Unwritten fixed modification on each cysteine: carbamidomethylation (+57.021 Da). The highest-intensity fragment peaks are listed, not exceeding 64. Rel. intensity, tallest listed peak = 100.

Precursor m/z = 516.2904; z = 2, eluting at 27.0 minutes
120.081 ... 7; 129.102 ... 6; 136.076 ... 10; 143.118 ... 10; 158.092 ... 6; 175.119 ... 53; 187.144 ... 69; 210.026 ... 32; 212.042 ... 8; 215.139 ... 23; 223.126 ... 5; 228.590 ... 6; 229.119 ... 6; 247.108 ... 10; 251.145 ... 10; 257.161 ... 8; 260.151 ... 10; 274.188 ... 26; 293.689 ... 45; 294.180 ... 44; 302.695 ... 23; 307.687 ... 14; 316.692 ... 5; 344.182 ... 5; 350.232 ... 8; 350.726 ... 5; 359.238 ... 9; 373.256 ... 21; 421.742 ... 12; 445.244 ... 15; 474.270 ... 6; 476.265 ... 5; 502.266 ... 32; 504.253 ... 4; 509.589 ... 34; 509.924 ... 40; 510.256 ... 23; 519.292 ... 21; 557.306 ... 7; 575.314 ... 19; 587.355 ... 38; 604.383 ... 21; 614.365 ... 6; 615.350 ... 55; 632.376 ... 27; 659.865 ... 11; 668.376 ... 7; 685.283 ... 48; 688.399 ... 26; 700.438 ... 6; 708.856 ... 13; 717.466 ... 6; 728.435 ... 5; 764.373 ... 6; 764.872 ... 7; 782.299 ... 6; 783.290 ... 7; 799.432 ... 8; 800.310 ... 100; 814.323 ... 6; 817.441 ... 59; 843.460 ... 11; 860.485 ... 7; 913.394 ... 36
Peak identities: 158.092: y1-17, 175.119: y1, 187.144: a2, 215.139: b2, 344.182: b3, 359.238: y3, 557.306: y5-18, 575.314: y5, 688.399: y6, 799.432: y7-18, 817.441: y7
Best match: TLELSEALR
Probability: 0.99
Elemental formula: C44H78N12O16
Calculated mass: 1030.5659 Da
Mass error: +0.4 ppm
Source protein: Pericentrin (PCNT, O95613)
Residues: 2754-2762

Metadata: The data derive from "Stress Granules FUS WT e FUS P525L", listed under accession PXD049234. This sample is of Homo sapiens origin. Conditions of this sample: material: stress granule immunoprecipitate; genotype: FUS P525L; treatment: anti-GFP pull-down (GFP-G3BP1); stress: sodium arsenite 0.5 mM. Proteolysis was carried out with trypsin. Data were collected with HCD fragmentation on Orbitrap Exploris 480.